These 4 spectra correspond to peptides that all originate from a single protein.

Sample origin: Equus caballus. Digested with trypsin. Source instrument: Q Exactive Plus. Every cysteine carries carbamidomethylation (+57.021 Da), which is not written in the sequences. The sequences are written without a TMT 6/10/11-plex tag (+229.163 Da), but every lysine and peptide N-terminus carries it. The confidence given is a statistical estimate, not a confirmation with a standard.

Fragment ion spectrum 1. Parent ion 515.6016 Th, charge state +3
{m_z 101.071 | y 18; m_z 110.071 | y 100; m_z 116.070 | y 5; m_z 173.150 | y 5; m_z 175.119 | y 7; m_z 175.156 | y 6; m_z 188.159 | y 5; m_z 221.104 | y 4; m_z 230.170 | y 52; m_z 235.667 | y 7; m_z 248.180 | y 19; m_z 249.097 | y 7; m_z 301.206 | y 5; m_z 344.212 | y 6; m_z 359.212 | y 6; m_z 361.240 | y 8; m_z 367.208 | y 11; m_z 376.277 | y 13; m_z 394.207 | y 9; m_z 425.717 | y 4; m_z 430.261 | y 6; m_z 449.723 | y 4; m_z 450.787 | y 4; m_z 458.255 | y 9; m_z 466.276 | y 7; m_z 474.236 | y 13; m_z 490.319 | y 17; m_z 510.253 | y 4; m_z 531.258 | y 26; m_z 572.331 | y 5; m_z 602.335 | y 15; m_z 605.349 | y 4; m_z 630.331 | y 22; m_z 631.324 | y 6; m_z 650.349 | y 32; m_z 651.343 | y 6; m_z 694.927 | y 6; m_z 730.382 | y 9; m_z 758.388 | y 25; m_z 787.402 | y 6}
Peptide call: EDGVQHCNK
Chance of being right: 99%
Ion assignments: [(376.277, "y1 +K"), (490.319, "y2 +N"), (650.349, "y3 +C"), (787.402, "y4 +H"), (394.207, "y4++"), (359.212, "b1 +E"), (474.236, "b2 +D"), (531.258, "b3 +G"), (630.331, "b4 +V"), (758.388, "b5 +Q"), (449.723, "y5-NH3++"), (602.335, "a4"), (101.071, "immonium Q"), (110.071, "immonium H"), (230.170, "tag ion")]

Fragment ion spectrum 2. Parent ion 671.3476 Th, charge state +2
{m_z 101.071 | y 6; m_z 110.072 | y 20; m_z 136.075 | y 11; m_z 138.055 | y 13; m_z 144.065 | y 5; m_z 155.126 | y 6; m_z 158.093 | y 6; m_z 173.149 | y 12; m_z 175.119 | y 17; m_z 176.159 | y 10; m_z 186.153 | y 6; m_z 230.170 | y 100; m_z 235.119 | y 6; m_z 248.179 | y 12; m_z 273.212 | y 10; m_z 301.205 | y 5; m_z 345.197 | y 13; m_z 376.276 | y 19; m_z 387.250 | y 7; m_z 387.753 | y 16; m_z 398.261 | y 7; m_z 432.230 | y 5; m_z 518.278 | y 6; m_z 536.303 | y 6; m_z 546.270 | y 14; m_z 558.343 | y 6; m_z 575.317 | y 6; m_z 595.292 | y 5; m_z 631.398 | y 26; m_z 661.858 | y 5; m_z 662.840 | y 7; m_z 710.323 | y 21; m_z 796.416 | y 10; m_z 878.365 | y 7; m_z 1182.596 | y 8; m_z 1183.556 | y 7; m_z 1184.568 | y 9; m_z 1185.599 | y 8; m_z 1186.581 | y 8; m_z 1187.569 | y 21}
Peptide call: DSNPYCK
Chance of being right: 95%
Ion assignments: [(376.276, "y1 +K"), (536.303, "y2 +C"), (796.416, "y4 +PY"), (345.197, "b1 +D"), (432.230, "b2 +S"), (546.270, "b3 +N"), (518.278, "a3"), (662.840, "prec-NH3++"), (136.075, "immonium Y"), (230.170, "tag ion")]

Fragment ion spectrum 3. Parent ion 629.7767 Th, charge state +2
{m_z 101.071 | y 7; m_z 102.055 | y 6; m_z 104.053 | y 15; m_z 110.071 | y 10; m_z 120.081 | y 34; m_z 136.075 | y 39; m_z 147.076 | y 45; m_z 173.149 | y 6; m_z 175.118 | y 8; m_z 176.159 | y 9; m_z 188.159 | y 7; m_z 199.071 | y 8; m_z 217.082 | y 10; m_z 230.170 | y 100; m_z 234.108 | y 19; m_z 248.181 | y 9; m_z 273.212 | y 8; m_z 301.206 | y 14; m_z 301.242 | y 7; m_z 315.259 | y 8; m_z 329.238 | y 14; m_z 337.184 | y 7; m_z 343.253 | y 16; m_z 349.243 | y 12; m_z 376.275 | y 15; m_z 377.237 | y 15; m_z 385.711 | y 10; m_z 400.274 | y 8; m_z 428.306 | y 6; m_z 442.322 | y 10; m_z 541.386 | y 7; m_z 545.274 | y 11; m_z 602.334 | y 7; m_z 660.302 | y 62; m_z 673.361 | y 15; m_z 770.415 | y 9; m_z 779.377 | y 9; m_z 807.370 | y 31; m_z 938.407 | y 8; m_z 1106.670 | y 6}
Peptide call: AEDDFMSSQ
Chance of being right: 99%
Ion assignments: [(147.076, "y1 +Q"), (234.108, "y2 +S"), (301.206, "b1 +A"), (545.274, "b3 +ED"), (660.302, "b4 +D"), (807.370, "b5 +F"), (938.407, "b6 +M"), (217.082, "y2-NH3"), (273.212, "a1"), (779.377, "a5"), (101.071, "immonium Q"), (102.055, "immonium E"), (104.053, "immonium M"), (120.081, "immonium F"), (230.170, "tag ion")]

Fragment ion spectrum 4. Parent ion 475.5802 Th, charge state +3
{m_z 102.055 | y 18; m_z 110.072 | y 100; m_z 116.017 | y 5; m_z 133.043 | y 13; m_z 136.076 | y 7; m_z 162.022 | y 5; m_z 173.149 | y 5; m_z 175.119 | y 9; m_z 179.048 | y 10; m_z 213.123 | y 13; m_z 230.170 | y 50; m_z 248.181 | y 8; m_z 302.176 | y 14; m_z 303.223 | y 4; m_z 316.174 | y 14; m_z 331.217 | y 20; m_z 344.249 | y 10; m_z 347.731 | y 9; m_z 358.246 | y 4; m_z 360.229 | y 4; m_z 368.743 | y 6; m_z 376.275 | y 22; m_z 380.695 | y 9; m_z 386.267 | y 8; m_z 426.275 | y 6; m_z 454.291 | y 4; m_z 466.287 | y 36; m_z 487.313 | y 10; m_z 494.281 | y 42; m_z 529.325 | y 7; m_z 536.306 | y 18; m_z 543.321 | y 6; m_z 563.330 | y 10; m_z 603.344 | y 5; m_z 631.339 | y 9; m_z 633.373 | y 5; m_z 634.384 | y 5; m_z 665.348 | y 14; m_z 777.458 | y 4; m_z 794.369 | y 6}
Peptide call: TYHEECK
Chance of being right: 99%
Ion assignments: [(376.275, "y1 +K"), (536.306, "y2 +C"), (665.348, "y3 +E"), (331.217, "b1 +T"), (494.281, "b2 +Y"), (631.339, "b3 +H"), (316.174, "b3++"), (380.695, "b4++ +E"), (303.223, "a1"), (466.287, "a2"), (603.344, "a3"), (102.055, "immonium E"), (110.072, "immonium H"), (133.043, "immonium C(cam)"), (136.076, "immonium Y"), (230.170, "tag ion")]

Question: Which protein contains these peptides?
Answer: VWFD domain-containing protein (F6WJD5).